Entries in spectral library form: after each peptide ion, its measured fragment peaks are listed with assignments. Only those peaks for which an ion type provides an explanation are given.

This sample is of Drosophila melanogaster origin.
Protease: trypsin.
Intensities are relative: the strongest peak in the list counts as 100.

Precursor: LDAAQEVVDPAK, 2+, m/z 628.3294
[115.088,5%] <internal AA-CO>
[129.104,21%] <y1-H2O>
[130.088,8%] <y1-NH3>
[143.083,6%] <internal AA>
[147.114,15%] <y1>
[169.100,6%] <internal PA>
[187.073,7%] <internal DA>
[200.105,7%] <internal AQ>
[201.126,23%] <a2>
[218.153,8%] <y2>
[229.121,64%] <b2>
[230.122,4%] <b2 isotope>
[258.112,15%] <internal QE>
[284.128,5%] <internal DPA>
[300.160,36%] <b3>
[315.207,100%] <y3>
[357.182,8%] <internal QEV>
[371.198,6%] <b4>
[400.189,5%] <internal AAQE>
[430.237,24%] <y4>
[434.240,9%] <y8-H2O++>
[499.257,5%] <b5>
[529.307,15%] <y5>
[739.402,5%] <y7-H2O>
[757.420,26%] <y7>
[868.453,19%] <y8-NH3>
[885.473,25%] <y8>
[956.521,17%] <y9>
[1027.556,14%] <y10>
[1142.586,14%] <y11>
Est. probability: 99%

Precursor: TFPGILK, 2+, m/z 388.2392
[120.081,23%] <immonium F>
[127.087,2%] <internal PG-CO>
[129.103,9%] <y1-H2O>
[130.087,5%] <y1-NH3>
[147.114,11%] <y1>
[155.082,35%] <internal PG>
[199.181,2%] <internal IL-CO>
[221.129,100%] <a2>
[227.178,1%] <internal IL>
[242.188,3%] <y2-H2O>
[249.124,3%] <b2>
[260.198,18%] <y2>
[264.182,5%] <y5++>
[268.167,48%] <internal PGI>
[284.197,1%] <internal GIL>
[318.180,1%] <a3>
[373.282,3%] <y3>
[381.252,8%] <internal PGIL>
[430.304,10%] <y4>
[527.358,25%] <y5>
Est. probability: 99%